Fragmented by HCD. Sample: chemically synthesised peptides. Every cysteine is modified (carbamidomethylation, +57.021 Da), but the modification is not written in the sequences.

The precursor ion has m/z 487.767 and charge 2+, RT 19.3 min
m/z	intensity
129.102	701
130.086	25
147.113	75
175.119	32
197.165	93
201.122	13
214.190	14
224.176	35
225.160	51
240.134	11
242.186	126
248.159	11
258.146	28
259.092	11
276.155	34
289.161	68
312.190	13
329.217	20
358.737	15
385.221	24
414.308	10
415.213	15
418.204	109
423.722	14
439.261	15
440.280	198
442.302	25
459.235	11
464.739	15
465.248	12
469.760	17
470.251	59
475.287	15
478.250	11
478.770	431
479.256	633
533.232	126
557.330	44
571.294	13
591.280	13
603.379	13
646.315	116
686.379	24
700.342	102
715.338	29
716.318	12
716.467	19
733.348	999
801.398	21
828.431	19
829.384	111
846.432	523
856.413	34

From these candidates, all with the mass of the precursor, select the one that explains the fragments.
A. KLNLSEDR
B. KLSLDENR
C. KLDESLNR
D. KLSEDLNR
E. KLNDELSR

B; KLSLDENR.

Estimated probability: 99%
Interpreted peaks: [(175.119, "y1"), (201.122, "internal-LS"), (214.190, "a2"), (224.176, "b2-H2O"), (225.160, "b2-NH3"), (242.186, "b2"), (289.161, "y2"), (312.190, "b3-NH3"), (329.217, "b3"), (414.308, "a4"), (418.204, "y3"), (423.722, "y7++"), (442.302, "b4"), (479.256, "p-NH3++"), (533.232, "y4"), (557.330, "b5"), (646.315, "y5"), (715.338, "y6-H2O"), (716.318, "y6-NH3"), (733.348, "y6"), (846.432, "y7")]
Probable co-eluting peptide: LRDWEEK [z=2] - y1 147.113, y2 276.155, b3 385.221, y4 591.280, b5 700.342, b6 829.384